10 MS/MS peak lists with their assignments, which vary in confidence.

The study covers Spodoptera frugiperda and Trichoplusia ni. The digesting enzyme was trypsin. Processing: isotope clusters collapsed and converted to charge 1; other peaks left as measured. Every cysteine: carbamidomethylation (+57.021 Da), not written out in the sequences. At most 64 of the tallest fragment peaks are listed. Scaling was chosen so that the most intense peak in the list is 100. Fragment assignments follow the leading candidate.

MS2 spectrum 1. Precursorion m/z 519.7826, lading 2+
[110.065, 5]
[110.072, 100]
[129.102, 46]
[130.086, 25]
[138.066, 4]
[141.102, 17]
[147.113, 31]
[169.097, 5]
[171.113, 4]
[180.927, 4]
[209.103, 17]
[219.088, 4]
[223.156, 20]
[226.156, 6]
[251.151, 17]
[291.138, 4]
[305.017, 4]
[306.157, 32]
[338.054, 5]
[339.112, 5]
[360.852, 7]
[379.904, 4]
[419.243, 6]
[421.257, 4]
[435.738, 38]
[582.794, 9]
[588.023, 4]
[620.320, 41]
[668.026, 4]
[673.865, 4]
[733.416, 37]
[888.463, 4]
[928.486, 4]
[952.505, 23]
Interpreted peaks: none
Suggested sequence: unidentified

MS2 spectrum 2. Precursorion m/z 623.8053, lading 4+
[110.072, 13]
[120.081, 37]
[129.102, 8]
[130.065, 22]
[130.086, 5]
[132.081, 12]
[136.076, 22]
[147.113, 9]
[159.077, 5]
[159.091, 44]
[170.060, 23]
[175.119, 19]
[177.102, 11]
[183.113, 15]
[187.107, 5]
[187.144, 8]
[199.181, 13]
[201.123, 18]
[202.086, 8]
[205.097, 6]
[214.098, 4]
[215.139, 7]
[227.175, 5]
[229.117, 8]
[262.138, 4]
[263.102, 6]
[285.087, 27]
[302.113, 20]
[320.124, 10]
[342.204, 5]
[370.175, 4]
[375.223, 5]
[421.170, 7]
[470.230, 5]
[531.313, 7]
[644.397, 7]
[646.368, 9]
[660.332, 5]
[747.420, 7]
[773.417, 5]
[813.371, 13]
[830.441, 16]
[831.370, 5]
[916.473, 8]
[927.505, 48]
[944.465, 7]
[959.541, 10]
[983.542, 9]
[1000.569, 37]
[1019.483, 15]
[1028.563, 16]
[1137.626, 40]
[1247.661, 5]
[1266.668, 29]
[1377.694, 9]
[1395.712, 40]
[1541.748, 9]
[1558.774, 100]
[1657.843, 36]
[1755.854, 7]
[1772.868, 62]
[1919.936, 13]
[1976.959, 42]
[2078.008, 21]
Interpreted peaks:
y1: 175.119
y6: 747.420
y8: 1000.569
y9: 1137.626
y10: 1266.668
y11: 1395.712
y12: 1558.774
y13: 1657.843
y14: 1772.868
y15: 1919.936
y16: 1976.959
y17: 2078.008
b2: 302.113
y8-NH3: 983.542
y11-H2O: 1377.694
y12-NH3: 1541.748
y14-NH3: 1755.854
int(TG): 159.077
int(GF-CO): 177.102
int(LT-CO): 187.144
int(DL-CO): 201.123
int(GF): 205.097
int(LT): 215.139
int(DL): 229.117
int(FD): 263.102
int(GFD): 320.124
int(TGFD): 421.170
imm H: 110.072
imm F: 120.081
imm Y: 136.076
imm W: 159.091
Suggested sequence: WDLTGFDVYEEHPRPQYLAR, probability 99%

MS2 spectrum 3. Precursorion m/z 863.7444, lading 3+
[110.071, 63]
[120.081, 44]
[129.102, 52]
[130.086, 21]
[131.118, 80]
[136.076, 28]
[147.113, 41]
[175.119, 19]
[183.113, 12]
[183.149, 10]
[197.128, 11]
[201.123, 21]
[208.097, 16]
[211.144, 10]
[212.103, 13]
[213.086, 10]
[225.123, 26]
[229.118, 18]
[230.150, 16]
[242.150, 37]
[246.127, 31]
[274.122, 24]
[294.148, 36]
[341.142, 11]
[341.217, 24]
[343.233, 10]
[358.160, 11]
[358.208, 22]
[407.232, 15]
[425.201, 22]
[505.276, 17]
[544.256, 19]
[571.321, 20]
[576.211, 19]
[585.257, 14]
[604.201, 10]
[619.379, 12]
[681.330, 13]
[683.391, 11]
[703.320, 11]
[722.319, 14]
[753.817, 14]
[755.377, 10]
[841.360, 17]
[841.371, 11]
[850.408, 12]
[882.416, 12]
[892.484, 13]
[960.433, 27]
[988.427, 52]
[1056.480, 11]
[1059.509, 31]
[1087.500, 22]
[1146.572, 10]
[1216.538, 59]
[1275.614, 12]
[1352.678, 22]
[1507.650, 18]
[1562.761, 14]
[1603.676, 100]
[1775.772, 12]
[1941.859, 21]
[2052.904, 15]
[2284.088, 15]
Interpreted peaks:
y1: 147.113
y2: 294.148
y3: 407.232
y14++: 882.416
b2: 242.150
y1-H2O: 129.102
y1-NH3: 130.086
y2-CH4SO: 230.150
y3-CH4SO: 343.233
y5-CH4SO: 619.379
y10-H2O: 1275.614
y13-CH4SO: 1562.761
y20-CH4SO: 2284.088
b2-NH3: 225.123
b18-NH3: 2052.904
imm H: 110.071
imm F: 120.081
imm Y: 136.076
Suggested sequence: LQGDANNLHGFEVDQHMYLLM(+15.99)K, probability 90%
From protein: DNA-directed RNA polymerases I, II, and III subunit RPABC3 (LOC118278587, A0A9R0DHL3); Residues: 125-146

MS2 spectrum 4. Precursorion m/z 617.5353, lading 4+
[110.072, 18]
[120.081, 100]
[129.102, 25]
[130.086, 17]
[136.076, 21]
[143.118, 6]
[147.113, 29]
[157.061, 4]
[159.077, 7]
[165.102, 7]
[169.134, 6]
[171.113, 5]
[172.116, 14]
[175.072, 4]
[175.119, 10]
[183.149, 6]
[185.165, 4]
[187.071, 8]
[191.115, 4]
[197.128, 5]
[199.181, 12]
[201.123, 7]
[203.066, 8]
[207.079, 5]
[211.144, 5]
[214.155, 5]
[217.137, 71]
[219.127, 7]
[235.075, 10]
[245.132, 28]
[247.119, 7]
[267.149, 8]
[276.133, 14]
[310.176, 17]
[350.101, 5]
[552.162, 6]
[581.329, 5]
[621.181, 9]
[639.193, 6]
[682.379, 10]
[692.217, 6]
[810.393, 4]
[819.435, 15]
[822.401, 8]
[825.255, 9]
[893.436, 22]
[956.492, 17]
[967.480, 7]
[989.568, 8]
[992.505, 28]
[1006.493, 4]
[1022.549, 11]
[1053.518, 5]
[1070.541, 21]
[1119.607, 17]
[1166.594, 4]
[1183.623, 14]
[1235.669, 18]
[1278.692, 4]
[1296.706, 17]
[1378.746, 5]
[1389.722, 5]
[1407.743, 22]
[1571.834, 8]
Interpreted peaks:
y1: 147.113
y2: 310.176
y5: 581.329
y6: 682.379
y7: 819.435
y8: 956.492
y9: 1070.541
y10: 1183.623
y11: 1296.706
y13: 1571.834
b2: 235.075
b3: 350.101
b5: 552.162
b6: 639.193
b8: 825.255
y1-H2O: 129.102
y1-NH3: 130.086
y9-NH3: 1053.518
y10-NH3: 1166.594
y11-H2O: 1278.692
y12-NH3: 1407.743
b6-H2O: 621.181
b7-H2O: 692.217
a2: 207.079
int(SA): 159.077
int(SD-CO): 175.072
int(AD): 187.071
int(SD): 203.066
int(FQ): 276.133
imm H: 110.072
imm F: 120.081
imm Y: 136.076
Suggested sequence: M(+15.99)SDSDSADAFQLINHHTGTLYK, probability 99%
From protein: Ras-specific guanine nucleotide-releasing factor RalGPS2 isoform X1 (LOC118270069, A0A9R0EL15); Residues: 539-560

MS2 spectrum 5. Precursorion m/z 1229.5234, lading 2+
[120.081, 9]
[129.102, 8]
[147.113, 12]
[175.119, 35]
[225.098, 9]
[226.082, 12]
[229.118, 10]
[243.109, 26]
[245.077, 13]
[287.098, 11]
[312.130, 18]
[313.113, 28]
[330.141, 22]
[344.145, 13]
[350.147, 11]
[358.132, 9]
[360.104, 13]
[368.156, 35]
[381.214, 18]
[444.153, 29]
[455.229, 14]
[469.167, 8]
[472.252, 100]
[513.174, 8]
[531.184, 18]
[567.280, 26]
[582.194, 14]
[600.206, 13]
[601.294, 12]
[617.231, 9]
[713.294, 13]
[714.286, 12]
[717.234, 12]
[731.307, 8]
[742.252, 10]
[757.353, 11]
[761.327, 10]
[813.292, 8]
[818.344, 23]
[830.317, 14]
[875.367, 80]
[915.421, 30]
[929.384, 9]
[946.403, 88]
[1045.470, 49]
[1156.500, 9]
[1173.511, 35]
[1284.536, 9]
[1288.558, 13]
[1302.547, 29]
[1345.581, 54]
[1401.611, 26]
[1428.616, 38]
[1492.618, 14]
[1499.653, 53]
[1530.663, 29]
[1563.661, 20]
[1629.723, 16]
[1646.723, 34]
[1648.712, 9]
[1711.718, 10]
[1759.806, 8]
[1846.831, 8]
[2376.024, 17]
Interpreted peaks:
y1: 175.119
y4: 472.252
y5: 601.294
y6: 761.327
y7: 818.344
y8: 875.367
y9: 946.403
y10: 1045.470
y12: 1288.558
y13: 1345.581
y14: 1492.618
y15: 1563.661
b2: 243.109
b3: 330.141
b12: 1284.536
y4-NH3: 455.229
y9-NH3: 929.384
y11-H2O: 1156.500
y14-CH4SO: 1428.616
y15-CH4SO: 1499.653
y16-CH4SO: 1646.723
y17-CH4SO: 1759.806
y18-CH4SO: 1846.831
b2-H2O: 225.098
b2-NH3: 226.082
b3-H2O: 312.130
b3-NH3: 313.113
b4-NH3: 444.153
b5-NH3: 531.184
b6-H2O: 617.231
b7-NH3: 731.307
int(EV): 229.118
imm F: 120.081
Suggested sequence: QNSMSSLFAM(+15.99)GNEVAGGCEPAER, probability 99%

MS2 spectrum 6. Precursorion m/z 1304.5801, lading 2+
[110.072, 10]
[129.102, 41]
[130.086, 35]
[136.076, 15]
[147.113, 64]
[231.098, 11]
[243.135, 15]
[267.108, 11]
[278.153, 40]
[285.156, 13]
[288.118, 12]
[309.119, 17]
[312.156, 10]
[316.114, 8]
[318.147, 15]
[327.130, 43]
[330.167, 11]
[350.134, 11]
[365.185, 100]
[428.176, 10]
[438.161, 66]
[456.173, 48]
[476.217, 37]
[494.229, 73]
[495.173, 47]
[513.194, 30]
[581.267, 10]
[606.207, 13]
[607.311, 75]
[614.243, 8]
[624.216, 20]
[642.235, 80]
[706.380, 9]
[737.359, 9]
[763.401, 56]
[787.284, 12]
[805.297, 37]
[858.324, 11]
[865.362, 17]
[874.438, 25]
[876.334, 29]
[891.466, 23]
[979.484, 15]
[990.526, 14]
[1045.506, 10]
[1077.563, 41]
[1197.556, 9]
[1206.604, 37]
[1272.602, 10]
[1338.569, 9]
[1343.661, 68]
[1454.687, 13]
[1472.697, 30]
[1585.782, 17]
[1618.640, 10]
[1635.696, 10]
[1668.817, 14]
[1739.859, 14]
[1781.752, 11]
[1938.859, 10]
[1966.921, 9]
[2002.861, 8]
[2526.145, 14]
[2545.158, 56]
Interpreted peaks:
y1: 147.113
y2: 278.153
y3: 365.185
y4: 494.229
y5: 607.311
y6: 706.380
y7: 763.401
y8: 891.466
y9: 990.526
y10: 1077.563
y11: 1206.604
y12: 1343.661
y13: 1472.697
y14: 1585.782
y17: 1966.921
b3: 327.130
b4: 456.173
b5: 513.194
b6: 642.235
b7: 805.297
b8: 876.334
b14: 1618.640
y1-H2O: 129.102
y1-NH3: 130.086
y4-H2O: 476.217
y8-NH3: 874.438
y13-H2O: 1454.687
y15-CH4SO: 1668.817
y16-CH4SO: 1739.859
b3-H2O: 309.119
b4-H2O: 438.161
b7-H2O: 787.284
b8-H2O: 858.324
b16-CH4SO: 1781.752
a4: 428.176
a6: 614.243
int(TE): 231.098
int(LE): 243.135
int(EH): 267.108
int(VQG): 285.156
int(TEG): 288.118
int(IES-H2O): 312.156
int(EGE): 316.114
int(IES): 330.167
int(GEY): 350.134
imm H: 110.072
imm Y: 136.076
Suggested sequence: (-17.03)-QNTEGEYAM(+15.99)LEHESVQGVIESMK, probability 99%

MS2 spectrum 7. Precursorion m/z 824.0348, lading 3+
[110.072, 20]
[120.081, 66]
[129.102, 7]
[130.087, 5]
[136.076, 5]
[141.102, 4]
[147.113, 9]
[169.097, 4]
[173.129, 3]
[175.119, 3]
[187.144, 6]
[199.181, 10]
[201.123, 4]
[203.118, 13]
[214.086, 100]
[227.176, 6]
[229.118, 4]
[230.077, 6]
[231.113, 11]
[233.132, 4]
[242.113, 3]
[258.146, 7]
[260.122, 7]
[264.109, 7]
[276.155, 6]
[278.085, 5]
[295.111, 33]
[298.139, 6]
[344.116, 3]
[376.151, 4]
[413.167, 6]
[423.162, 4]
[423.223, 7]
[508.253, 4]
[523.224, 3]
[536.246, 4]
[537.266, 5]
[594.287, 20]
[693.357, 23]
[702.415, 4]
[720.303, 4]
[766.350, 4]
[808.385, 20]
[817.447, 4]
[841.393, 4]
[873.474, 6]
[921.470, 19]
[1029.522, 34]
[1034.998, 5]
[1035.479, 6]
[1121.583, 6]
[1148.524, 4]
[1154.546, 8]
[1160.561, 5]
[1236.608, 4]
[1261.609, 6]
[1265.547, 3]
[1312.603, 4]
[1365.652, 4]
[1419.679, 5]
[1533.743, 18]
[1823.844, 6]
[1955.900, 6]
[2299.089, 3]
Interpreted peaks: none
Suggested sequence: none found

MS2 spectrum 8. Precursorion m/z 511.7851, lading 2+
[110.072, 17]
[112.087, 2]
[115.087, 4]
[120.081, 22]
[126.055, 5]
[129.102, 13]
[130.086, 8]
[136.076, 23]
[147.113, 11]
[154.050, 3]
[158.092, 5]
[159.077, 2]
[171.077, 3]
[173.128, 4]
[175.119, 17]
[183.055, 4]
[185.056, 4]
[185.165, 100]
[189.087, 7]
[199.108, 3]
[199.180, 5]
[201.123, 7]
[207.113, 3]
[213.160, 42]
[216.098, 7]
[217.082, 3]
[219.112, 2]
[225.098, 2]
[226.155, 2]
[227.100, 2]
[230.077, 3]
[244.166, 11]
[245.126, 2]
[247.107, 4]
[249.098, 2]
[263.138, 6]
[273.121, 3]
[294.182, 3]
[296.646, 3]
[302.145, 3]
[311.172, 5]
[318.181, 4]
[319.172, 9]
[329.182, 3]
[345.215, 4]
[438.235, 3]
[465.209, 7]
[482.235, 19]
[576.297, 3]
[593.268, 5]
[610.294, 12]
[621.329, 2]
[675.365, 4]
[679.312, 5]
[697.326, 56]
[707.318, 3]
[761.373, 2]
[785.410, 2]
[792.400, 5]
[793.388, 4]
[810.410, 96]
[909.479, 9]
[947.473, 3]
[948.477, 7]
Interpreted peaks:
y1: 175.119
y3: 319.172
y4: 482.235
y5: 610.294
y6: 697.326
y7: 810.410
y8: 909.479
b2: 213.160
y1-NH3: 158.092
y2-NH3: 245.126
y3-NH3: 302.145
y4-NH3: 465.209
y5-NH3: 593.268
y5-H2O++: 296.646
y6-H2O: 679.312
y7-H2O: 792.400
y7-NH3: 793.388
a2: 185.165
int(LS-CO): 173.128
int(LS): 201.123
int(SQ): 216.098
int(LSQ-H2O): 311.172
int(LSQ): 329.182
imm R-NH3: 112.087
imm Y: 136.076
Suggested sequence: LVLSQYGSR, probability 99%
From protein: Nucleolar protein 9 (LOC118277547, A0A9R0ERY4); Residues: 573-581

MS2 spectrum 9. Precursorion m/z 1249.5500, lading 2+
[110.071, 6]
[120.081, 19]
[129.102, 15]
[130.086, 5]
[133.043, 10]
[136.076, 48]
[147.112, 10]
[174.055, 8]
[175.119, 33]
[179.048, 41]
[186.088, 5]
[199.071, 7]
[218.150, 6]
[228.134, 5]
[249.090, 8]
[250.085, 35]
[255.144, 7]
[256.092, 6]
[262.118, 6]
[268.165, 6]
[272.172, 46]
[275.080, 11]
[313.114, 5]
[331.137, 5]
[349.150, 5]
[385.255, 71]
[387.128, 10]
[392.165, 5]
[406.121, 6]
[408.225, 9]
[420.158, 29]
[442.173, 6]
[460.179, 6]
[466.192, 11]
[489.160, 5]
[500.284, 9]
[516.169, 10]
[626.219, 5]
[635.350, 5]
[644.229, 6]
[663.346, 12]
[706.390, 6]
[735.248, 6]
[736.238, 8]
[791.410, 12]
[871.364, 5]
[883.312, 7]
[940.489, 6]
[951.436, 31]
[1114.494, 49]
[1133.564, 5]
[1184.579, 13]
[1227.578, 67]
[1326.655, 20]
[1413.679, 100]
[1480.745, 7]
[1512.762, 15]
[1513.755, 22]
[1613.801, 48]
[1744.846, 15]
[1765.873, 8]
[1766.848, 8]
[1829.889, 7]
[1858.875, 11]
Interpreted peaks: none
Suggested sequence: unknown

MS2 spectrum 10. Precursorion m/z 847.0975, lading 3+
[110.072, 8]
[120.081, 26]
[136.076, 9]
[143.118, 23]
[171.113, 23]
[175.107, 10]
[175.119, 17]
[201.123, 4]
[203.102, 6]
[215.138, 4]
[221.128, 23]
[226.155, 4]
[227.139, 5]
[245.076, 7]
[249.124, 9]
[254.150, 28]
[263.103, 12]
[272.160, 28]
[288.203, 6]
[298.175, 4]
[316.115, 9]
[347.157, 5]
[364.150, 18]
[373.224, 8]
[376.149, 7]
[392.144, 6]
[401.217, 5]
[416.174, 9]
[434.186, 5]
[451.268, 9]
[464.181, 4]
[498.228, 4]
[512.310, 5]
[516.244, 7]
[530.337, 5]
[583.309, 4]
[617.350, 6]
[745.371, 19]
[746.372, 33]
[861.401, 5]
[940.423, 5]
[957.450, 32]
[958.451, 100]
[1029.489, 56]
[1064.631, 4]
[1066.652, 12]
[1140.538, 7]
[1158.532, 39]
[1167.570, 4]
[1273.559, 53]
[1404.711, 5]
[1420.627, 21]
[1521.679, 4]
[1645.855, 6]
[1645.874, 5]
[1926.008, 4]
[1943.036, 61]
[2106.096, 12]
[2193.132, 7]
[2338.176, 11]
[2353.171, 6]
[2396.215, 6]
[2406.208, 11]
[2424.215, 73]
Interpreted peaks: none
Suggested sequence: unknown